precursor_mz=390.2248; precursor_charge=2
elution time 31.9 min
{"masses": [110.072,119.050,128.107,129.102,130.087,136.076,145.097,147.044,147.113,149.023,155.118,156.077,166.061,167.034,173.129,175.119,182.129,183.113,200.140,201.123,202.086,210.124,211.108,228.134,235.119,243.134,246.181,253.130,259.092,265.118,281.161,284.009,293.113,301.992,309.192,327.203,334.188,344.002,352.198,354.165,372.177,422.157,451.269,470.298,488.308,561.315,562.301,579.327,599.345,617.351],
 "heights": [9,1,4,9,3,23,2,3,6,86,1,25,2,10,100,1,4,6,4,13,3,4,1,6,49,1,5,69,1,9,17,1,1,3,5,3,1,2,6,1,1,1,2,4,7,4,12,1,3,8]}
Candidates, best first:
1. TVQVVPH: 98%
Explained intensity: 56%
Precursor neutral mass: 778.435 Da
Stretches of unproven order: T1-V2
Peak annotations: {"110.072": "immonium H", "156.077": "y1", "173.129": "a2", "183.113": "b2-H2O", "200.140": "VQ-CO internal", "201.123": "b2", "228.134": "VQ internal", "235.119": "y2-H2O", "253.130": "y2", "327.203": "VQV internal", "334.188": "y3-H2O", "352.198": "y3", "451.269": "y4", "562.301": "y5-NH3", "579.327": "y5"}

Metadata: Species sampled: Homo sapiens. Fragmentation by HCD.